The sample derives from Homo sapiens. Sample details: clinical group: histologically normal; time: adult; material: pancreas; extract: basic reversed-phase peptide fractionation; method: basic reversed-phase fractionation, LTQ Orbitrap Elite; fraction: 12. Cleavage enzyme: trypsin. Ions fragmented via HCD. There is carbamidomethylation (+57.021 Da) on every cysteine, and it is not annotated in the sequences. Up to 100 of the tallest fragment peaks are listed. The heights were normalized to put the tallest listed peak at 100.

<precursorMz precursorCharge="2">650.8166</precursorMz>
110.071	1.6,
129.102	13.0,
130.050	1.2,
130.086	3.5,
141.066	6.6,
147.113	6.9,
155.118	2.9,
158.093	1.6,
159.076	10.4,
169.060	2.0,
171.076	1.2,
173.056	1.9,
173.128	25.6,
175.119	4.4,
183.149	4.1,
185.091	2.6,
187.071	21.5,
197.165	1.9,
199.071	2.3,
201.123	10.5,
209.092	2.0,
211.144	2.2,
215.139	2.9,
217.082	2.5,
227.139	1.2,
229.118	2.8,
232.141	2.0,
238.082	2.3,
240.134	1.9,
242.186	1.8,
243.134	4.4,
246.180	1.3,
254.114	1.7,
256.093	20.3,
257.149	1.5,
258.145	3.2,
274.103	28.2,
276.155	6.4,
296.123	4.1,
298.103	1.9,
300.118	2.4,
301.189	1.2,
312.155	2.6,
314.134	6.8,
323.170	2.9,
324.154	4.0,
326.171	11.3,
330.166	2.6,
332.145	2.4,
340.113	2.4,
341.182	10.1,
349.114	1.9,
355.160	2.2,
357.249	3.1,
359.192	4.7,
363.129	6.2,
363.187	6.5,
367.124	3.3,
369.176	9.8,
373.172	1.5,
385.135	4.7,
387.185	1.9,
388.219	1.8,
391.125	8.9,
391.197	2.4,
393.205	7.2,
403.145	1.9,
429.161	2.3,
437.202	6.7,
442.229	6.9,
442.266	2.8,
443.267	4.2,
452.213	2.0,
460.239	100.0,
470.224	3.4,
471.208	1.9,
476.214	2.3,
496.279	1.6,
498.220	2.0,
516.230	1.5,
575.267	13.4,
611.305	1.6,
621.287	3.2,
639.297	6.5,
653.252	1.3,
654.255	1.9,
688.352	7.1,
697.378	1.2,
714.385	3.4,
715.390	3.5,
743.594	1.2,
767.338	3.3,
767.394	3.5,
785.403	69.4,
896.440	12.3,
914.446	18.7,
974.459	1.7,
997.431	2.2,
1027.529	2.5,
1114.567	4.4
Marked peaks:
129.102  y1-H2O+
130.086  y1-NH3+
147.113  y1+
159.076  a2+
169.060  b2-H2O+
173.128  int. SI-CO
183.149  int. PL-CO
185.091  int. PS
187.071  b2+
199.071  int. ES-H2O
201.123  int. SI
211.144  int. PL
215.139  int. IE-CO
217.082  int. ES
229.118  int. LD
243.134  int. IE
256.093  b3-H2O+
258.145  y2-H2O+
274.103  b3+
276.155  y2+
296.123  int. PSE-H2O
300.118  int. DPS
312.155  int. ESI-H2O
314.134  int. PSE
326.171  int. PLD
330.166  int. ESI
359.192  a4+
363.187  y3+
369.176  b4-H2O+
387.185  b4+
393.205  y7++
429.161  int. DPSE
442.229  y4-H2O+
460.239  y4+
498.220  b5-H2O+
516.230  b5+
575.267  y5+
639.297  int. PLDPSE
688.352  y6+
767.394  y7-H2O+
785.403  y7+
896.440  y8-H2O+
914.446  y8+
1027.529  y9+
1114.567  y10+
Proposed peptide: GESIEPLDPSEK
Reliability: 99%
Modified residues: none
Theoretical neutral mass: 1299.6194 Da
Precursor error: -0.6 ppm
Matched intensity: 76%
Bond coverage: 10 of 11
From protein: Receptor tyrosine-protein kinase erbB-3 (ERBB3, P21860)
Residues the ladder does not order: G1-E2